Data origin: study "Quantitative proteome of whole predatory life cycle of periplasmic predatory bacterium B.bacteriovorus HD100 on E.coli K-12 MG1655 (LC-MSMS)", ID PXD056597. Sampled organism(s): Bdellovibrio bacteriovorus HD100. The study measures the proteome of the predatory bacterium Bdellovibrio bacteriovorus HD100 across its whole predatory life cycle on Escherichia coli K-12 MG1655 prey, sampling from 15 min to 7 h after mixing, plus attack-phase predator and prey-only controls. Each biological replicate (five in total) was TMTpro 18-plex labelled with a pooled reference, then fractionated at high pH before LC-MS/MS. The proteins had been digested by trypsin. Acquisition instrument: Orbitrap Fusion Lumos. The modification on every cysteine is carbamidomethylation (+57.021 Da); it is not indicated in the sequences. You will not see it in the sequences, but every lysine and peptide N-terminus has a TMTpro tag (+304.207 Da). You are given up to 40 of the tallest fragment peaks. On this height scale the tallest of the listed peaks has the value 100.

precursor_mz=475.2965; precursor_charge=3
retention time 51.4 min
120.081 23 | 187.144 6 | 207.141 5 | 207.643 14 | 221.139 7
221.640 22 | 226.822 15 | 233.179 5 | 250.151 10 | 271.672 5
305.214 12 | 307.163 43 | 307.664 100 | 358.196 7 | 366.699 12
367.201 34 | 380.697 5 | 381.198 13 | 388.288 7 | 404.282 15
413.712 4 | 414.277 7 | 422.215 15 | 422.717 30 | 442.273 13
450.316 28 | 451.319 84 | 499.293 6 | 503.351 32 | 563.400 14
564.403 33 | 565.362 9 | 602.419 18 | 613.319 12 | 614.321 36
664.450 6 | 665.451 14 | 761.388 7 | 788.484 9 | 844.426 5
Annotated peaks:
m/z 305.214: tag ion
m/z 404.282: b1
m/z 451.319: y1
m/z 503.351: b2
m/z 565.362: y2
m/z 602.419: b3
m/z 788.484: b5
Likeliest peptide: VVVADANK
P(correct): 0.99
Chemical formula: C51[13C]14H112N12[15N]4O18 | Calculated monoisotopic mass: 1422.8692 Da | Matched intensity: 24% | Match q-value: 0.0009 | Source protein: Hypothetical abductin-like protein (Bd0834, Q6MPL5) | Protein positions: 427-434 | Protein's organism: Bdellovibrio bacteriovorus